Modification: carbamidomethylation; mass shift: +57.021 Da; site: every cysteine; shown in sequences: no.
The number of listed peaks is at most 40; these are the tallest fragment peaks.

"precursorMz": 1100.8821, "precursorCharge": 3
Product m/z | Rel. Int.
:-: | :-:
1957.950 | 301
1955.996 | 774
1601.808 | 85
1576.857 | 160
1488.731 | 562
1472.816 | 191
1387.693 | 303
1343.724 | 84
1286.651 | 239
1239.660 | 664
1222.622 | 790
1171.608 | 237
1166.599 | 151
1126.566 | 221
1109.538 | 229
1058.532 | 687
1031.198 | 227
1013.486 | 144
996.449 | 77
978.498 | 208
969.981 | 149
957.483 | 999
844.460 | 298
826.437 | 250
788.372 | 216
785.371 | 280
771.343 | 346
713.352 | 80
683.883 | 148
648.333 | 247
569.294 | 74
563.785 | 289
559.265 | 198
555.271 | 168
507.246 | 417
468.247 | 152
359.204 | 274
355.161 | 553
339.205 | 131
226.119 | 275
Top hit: [+42.0106]-M[+15.9949]QHLNPDPQLIPEQITTDITPECLVSPR [90%]
Modifications: acetylation on the N-terminus and oxidation on M1 | Elemental formula: C142H230N38O48S2 | Calculated monoisotopic mass: 3299.6166 Da | Matched intensity: 46% | Source protein: Fermitin family homolog 2 (FERMT2, Q96AC1) | Position in protein: 498-525
What each peak is:
ion	m/z
internal PQL	339.205
internal PEQ	355.161
y3+	359.204
internal IPEQ	468.247
internal PEQIT	569.294
b12-NH3++	713.352
y8+	957.483
y17-NH3++	969.981
y17++	978.498
y9+	1058.532
y10+	1171.608
y11+	1286.651
y12+	1387.693
y13+	1488.731
y14+	1601.808
y17+	1955.996

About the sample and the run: The analysed material came from Homo sapiens. Experimental condition: material: lung tissue; clinical group: adjacent non-malignant lung tissue; method: nanoLC-MS/MS, Q Exactive Plus, data-dependent, label-free. Peptides were produced with trypsin as the protease. Precursors were fragmented using HCD.